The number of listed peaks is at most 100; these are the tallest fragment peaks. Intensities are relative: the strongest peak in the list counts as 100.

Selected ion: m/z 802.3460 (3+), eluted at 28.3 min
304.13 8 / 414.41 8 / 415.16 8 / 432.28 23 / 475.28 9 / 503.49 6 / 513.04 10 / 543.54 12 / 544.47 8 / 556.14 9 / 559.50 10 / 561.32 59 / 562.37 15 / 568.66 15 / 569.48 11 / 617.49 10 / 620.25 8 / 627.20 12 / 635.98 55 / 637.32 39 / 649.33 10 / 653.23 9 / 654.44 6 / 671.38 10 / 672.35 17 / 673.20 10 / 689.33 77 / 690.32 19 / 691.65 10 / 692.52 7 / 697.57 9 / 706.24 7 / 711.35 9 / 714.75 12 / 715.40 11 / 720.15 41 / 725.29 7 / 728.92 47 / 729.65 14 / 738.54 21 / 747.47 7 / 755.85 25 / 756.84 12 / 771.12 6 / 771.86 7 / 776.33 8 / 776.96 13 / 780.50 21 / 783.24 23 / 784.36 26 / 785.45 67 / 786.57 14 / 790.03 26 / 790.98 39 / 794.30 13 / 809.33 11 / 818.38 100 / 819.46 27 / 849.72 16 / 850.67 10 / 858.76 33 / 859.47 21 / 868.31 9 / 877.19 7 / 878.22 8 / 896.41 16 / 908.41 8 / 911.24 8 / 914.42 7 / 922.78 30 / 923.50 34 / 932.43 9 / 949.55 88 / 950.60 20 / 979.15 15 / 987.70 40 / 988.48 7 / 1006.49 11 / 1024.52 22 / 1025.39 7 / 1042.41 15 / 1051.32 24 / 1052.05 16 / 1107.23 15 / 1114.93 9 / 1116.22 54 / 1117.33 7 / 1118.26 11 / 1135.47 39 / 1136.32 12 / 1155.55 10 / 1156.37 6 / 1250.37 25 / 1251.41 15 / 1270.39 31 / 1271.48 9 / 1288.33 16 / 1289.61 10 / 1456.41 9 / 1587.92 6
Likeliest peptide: IGETHDGVSQMDWMEQEQER
Match confidence: 99%
Next best: none close
Mods: none
Elemental formula: C98H149N29O38S2
Backbone bonds with an ion: 14 of 19
Species: Acetobacterium wieringae
Measured neutral mass: 2404.016 Da
Explained peaks:
  304.13 y2
  432.28 y3
  561.32 y4
  689.33 y5
  818.38 y6
  949.55 y7
  475.28 y7++
  1135.47 y8
  1250.37 y9
  877.19 y14++
  1118.26 y18++
  653.23 b6
  809.33 b8
  896.41 b9
  1024.52 b10
  513.04 b10++
  1155.55 b11
  635.98 b12++
  728.92 b13++
  794.30 b14++
  858.76 b15++
  922.78 b16++
  987.70 b17++
  1051.32 b18++
  1116.22 b19++
  415.16 y3-NH3
  672.35 y5-NH3
  932.43 y7-NH3
  790.03 y12-H2O++
  1006.49 b10-H2O
  785.45 b14-H2O++
  1042.41 b18-H2O++
  562.37 y4 M+1
  690.32 y5 M+1
  819.46 y6 M+1
  950.60 y7 M+1
  1025.39 b10 M+1
  1136.32 y8 M+1
  1156.37 b11 M+1
  1251.41 y9 M+1

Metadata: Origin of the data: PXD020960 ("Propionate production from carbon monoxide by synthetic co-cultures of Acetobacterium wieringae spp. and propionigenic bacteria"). The study covers Acetobacterium wieringae and Anaerotignum neopropionicum DSM 3847. Digested with trypsin. Peptides were fragmented with CID and the spectra were recorded on LTQ Orbitrap. Expect fragment mass errors of up to 0.5 m/z.